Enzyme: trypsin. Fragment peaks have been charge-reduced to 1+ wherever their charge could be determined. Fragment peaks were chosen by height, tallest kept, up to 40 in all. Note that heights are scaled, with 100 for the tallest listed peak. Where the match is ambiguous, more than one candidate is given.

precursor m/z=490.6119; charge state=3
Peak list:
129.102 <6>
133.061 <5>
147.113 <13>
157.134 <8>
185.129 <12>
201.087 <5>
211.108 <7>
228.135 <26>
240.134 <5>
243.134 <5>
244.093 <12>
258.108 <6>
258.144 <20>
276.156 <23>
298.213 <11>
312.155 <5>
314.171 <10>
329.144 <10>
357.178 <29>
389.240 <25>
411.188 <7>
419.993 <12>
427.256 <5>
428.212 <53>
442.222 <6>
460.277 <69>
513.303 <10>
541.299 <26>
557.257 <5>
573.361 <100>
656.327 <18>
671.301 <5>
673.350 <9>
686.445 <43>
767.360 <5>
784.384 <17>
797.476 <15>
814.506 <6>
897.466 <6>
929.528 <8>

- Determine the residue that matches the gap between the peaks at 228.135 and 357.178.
  The separation is 129.043, consistent with glutamate (E) at residue mass 129.043.

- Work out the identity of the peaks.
  129.102	y1-H2O
147.113	y1
157.134	int(AI-CO)
185.129	int(AI)
201.087	int(EA)
211.108	b2-NH3
228.135	b2
243.134	int(LE)
244.093	int(DQ)
258.108	int(QE)
258.144	y2-H2O
276.156	y2
298.213	int(LLA)
314.171	int(EAI)
329.144	int(QEA)
357.178	b3
389.240	y3
411.188	b4-NH3
427.256	int(LALE)
428.212	b4
460.277	y4
513.303	y9-NH3 2+
541.299	b5
573.361	y5
656.327	b6
686.445	y6
767.360	b7-NH3
784.384	b7
797.476	y7-NH3
814.506	y7
897.466	b8
929.528	y8

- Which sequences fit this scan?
  VQEAIDQLLALEK
Chance of being right: 0.99

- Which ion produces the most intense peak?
  m/z 573.361 is identified as y5, representing the last 5 residues (LALEK), charge 1+.